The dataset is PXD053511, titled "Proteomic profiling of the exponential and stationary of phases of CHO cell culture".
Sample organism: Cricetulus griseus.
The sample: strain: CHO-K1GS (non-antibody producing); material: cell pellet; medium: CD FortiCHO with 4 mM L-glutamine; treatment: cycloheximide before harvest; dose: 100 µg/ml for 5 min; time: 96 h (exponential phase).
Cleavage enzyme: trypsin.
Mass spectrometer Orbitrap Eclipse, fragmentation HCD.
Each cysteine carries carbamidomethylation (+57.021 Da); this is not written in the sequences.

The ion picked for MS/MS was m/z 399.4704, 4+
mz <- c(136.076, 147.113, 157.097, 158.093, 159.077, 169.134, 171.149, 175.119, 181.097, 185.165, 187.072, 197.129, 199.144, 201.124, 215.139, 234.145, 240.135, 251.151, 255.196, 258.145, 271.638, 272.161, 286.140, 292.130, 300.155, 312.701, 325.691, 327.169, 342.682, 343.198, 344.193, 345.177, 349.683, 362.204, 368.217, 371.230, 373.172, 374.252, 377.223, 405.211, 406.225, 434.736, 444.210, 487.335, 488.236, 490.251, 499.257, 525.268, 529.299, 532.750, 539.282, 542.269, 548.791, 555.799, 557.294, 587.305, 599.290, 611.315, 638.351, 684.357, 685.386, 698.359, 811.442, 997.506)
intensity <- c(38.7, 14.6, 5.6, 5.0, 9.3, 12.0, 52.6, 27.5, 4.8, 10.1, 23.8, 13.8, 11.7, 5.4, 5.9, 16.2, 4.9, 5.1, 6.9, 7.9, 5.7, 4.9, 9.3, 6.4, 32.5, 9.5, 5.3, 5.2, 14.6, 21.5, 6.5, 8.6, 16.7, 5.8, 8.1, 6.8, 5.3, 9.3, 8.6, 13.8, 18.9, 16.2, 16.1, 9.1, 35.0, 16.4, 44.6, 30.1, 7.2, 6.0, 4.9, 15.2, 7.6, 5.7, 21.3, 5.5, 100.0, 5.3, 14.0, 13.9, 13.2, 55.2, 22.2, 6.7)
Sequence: NLKELEDEHLAKR (0.99)
PTMs: none
Intensity explained: 18%
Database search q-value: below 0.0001
Source protein: Nuclear valosin-containing protein-like (Nvl, A0A8C2LNT3)
Organism: Cricetulus griseus
Fragment ions: 158.093 [y(1)-NH3], 175.119 [y(1)], 312.701 [y(5)++], 368.217 [y(6)-H2O++], 374.252 [y(3)], 377.223 [y(6)++], 434.736 [y(7)++], 487.335 [y(4)], 490.251 [y(8)-H2O++], 499.257 [y(8)++], 555.799 [y(9)++], 611.315 [b(10)++], 997.506 [y(8)]
Likely also present: KEDALLYQSK/3 at m/z 398.88, with 147.113 [y(1)], 234.145 [y(2)], 258.145 [b(2)], 362.204 [y(3)], 373.172 [b(3)], 444.210 [b(4)], 525.268 [y(4)], 557.294 [b(5)], 638.351 [y(5)]